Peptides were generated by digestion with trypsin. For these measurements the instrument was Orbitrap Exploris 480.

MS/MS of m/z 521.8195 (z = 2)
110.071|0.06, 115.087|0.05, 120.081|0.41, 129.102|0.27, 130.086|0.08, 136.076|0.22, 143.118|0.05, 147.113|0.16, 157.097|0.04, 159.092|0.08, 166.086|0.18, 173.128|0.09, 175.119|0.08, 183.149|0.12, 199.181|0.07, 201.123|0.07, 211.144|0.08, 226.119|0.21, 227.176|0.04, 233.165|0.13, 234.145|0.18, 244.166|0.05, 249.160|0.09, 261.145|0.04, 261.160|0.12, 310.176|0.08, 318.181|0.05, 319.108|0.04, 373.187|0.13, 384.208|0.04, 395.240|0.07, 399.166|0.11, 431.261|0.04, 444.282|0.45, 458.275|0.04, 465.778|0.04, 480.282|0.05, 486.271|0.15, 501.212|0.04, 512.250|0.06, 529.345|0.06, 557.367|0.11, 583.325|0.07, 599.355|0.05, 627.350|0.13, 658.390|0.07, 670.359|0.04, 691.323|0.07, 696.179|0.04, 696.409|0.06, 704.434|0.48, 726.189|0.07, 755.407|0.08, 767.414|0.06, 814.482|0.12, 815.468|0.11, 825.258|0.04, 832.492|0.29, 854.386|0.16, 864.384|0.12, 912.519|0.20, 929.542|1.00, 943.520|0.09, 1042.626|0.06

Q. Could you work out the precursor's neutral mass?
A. With 1.00728 as the proton mass, (m/z − 1.00728) × 2 = 1041.624 Da.

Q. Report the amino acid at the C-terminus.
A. Lysine, K.

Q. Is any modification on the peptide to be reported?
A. Negative.

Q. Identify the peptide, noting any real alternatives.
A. IPQFLPISK
Conf.: secure

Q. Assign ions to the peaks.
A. F immonium = 120.081, y1-H2O = 129.102, y1-NH3 = 130.086, y1 = 147.113, int. IS-CO = 173.128, a2 = 183.149, int. IS = 201.123, b2 = 211.144, int. PQ = 226.119, int. FL-CO = 233.165, y2 = 234.145, int. FL = 261.160, int. PQF = 373.187, y4 = 444.282, a4 = 458.275, b4 = 486.271, y5 = 557.367, int. PQFLP = 583.325, b5 = 599.355, b6 = 696.409, y6 = 704.434, y7-H2O = 814.482, y7-NH3 = 815.468, y7 = 832.492, y8-NH3 = 912.519, y8 = 929.542, precursor = 1042.626

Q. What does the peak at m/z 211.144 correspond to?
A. That peak, m/z 211.144, is b2: the first 2 residues (IP), charge 1+.

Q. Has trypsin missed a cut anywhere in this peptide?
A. There are none.

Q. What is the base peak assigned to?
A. Peak m/z 929.542 -> y8: the last 8 residues (PQFLPISK), charge 1+.

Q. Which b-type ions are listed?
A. b2, b4, b5 and b6.